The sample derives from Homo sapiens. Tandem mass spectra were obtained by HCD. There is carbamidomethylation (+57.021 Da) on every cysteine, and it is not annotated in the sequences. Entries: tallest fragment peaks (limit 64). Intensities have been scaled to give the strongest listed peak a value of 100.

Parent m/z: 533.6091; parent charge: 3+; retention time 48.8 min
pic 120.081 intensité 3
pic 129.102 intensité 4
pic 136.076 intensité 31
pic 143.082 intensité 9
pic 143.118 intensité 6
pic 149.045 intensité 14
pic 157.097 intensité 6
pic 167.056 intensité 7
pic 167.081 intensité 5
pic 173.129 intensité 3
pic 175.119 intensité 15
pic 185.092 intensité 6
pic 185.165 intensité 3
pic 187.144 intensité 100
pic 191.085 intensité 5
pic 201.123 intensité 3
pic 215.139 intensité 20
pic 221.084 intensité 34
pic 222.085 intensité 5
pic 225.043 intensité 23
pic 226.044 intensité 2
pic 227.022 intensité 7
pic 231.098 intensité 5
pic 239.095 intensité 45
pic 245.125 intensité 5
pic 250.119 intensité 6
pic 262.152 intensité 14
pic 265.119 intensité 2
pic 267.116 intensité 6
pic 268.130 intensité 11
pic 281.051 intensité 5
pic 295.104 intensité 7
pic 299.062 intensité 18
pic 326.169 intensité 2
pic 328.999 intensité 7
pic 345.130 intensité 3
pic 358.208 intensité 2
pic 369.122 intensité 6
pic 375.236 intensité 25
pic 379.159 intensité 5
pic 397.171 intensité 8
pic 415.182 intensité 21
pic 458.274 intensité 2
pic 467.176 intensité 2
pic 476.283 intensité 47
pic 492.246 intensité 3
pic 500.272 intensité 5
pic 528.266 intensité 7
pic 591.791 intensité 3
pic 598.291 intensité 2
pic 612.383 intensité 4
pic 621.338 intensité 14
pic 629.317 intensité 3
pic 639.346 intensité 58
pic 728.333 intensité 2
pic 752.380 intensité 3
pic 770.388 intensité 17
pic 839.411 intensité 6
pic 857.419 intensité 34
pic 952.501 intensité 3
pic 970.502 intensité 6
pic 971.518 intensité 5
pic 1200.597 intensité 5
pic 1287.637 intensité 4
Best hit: TLPSTEISMYTLSR
Chance of being right: 99%
Molecular formula: C69H115N17O24S; Theoretical neutral mass: 1597.8022 Da; Explained intensity: 64%; Bonds covered: 12 of 13; Source protein: Voltage-dependent calcium channel gamma-2 subunit (CACNG2, Q9Y698); Neutral mass: 1597.805 Da; Order not shown by the fragments: T1-L2
Assigned peaks: a2 187.14 | y5 639.35 | y4 476.28 | y7 857.42 | imm. Y 136.08 | y3 375.24 | int. PSTE 415.18 | b2 215.14 | y6 770.39 | y1 175.12 | y5-H2O 621.34 | y2 262.15 | int. PSTEI 528.27 | y7-H2O 839.41 | y8 970.50 | int. PS-CO 157.10 | int. PS 185.09 | int. TE 231.10 | b5 500.27 | y10 1200.60 | y2-NH3 245.13 | int. PS-H2O 167.08 | y11 1287.64 | int. IS-CO 173.13 | y6-H2O 752.38 | int. IS 201.12 | b6 629.32 | y8-H2O 952.50 | y10-H2O²⁺ 591.79 | y4-H2O 458.27 | int. YT 265.12 | y3-NH3 358.21